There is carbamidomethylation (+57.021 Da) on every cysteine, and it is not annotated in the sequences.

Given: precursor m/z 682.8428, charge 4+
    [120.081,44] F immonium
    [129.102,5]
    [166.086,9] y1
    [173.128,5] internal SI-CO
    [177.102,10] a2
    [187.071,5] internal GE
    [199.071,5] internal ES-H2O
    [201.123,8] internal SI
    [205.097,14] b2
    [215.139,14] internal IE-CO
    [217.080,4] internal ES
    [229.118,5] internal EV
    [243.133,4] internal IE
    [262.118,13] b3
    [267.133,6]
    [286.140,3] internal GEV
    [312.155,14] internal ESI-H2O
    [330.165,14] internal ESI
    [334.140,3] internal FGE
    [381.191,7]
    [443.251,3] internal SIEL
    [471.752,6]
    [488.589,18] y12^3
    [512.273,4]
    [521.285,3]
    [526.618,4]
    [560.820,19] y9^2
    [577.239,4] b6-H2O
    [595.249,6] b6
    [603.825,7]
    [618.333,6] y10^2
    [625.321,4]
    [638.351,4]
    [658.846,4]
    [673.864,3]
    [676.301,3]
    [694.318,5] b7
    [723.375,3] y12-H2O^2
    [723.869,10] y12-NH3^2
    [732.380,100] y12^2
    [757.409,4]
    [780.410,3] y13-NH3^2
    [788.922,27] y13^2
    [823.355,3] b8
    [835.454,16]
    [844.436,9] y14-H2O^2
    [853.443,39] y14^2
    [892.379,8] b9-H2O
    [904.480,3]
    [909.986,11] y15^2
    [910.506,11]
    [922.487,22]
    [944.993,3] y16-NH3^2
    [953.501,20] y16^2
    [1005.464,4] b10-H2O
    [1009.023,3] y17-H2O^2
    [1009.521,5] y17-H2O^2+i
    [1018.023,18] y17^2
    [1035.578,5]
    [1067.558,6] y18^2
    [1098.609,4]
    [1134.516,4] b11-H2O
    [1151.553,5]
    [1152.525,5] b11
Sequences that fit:
1. FGGFGEVESIELPMDNKTNKRRGF (prob. 0.99)
Modified residues: none
Intensity explained: 80%
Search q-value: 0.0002
Protein match: Heterogeneous nuclear ribonucleoprotein D0 (HNRNPD, Q14103)
Neutral mass: 2727.342 Da
Residues whose order the peaks leave open: F1-G2, F4-E6, P13-M14, N16-G23

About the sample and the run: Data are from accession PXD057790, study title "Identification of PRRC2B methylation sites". The specimen is from Homo sapiens. The sample: strain: HEK 293T; extract: chymotrypsin digest. The sample was digested using chymotrypsin. Fragmentation by HCD; spectra measured on Q Exactive.